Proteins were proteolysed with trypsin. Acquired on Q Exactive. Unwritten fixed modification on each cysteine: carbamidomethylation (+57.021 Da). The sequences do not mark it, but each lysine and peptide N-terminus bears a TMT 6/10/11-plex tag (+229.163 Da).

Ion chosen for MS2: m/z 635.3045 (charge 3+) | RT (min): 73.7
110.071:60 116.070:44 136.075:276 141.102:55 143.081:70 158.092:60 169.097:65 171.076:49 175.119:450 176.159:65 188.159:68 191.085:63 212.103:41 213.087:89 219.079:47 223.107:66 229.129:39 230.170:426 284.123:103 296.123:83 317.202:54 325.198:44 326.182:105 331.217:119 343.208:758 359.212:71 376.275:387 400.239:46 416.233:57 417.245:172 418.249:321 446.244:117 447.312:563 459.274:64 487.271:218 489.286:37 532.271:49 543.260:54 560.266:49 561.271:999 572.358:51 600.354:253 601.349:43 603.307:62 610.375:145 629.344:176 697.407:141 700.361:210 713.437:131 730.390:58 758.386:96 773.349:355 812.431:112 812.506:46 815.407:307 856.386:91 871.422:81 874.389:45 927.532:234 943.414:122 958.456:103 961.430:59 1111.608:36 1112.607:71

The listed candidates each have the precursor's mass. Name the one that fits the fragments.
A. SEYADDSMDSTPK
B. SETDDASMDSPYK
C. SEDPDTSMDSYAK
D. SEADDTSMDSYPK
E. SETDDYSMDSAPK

SEDPDTSMDSYAK, labeled C.

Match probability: 99%
What each peak is: Y immonium = 136.08, int SM-CO = 191.09, int DP = 213.09, int SM = 219.08, cleaved tag = 230.17, b1 = 317.20, y1 = 376.28, a2 = 418.25, b2 = 446.24, y2 = 447.31, b3-H2O = 543.26, b3 = 561.27, y3 = 610.38, y4 = 697.41, b5 = 773.35, y5 = 812.43, b6-H2O = 856.39, b6 = 874.39, b7-H2O = 943.41, b7 = 961.43